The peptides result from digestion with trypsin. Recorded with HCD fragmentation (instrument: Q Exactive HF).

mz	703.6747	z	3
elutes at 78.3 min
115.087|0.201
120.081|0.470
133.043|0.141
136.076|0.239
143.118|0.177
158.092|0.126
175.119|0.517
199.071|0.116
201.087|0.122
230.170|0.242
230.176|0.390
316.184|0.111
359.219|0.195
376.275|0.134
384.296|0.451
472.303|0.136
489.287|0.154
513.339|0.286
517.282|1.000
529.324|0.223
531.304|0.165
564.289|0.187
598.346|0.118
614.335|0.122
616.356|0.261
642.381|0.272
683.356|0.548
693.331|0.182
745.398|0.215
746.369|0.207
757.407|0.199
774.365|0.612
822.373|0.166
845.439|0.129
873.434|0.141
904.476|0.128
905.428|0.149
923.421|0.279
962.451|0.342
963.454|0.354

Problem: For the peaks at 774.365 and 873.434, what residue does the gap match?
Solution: The residue matching the gap of 99.069 is valine (V), residue mass 99.068.

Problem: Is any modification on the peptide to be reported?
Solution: Yes, record a TMT 6/10/11-plex tag on the N-terminus and carbamidomethylation on C5.

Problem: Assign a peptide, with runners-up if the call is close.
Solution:
1) [TMT6plex]-TGEPC[Carbamidomethyl]VAELTEENFQR: 99%

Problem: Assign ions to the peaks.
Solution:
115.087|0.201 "none"
120.081|0.470 "imm F"
133.043|0.141 "imm C(cam)"
136.076|0.239 "none"
143.118|0.177 "none"
158.092|0.126 "y1-NH3"
175.119|0.517 "y1"
199.071|0.116 "none"
201.087|0.122 "int. AE"
230.170|0.242 "cleaved tag"
230.176|0.390 "none"
316.184|0.111 "none"
359.219|0.195 "none"
376.275|0.134 "none"
384.296|0.451 "none"
472.303|0.136 "none"
489.287|0.154 "a3"
513.339|0.286 "none"
517.282|1.000 "b3"
529.324|0.223 "none"
531.304|0.165 "none"
564.289|0.187 "y4"
598.346|0.118 "none"
614.335|0.122 "b4"
616.356|0.261 "none"
642.381|0.272 "none"
683.356|0.548 "none"
693.331|0.182 "y5"
745.398|0.215 "none"
746.369|0.207 "a5"
757.407|0.199 "none"
774.365|0.612 "b5"
822.373|0.166 "y6"
845.439|0.129 "a6"
873.434|0.141 "b6"
904.476|0.128 "none"
905.428|0.149 "none"
923.421|0.279 "y7"
962.451|0.342 "none"
963.454|0.354 "none"

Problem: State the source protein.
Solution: ELKS/Rab6-interacting/CAST family member 1 (ERC1, Q8IUD2), residues 254 to 269.

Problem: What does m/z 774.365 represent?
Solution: That's b5 at m/z 774.365, in other words the first 5 residues (TGEPC), charge 1+.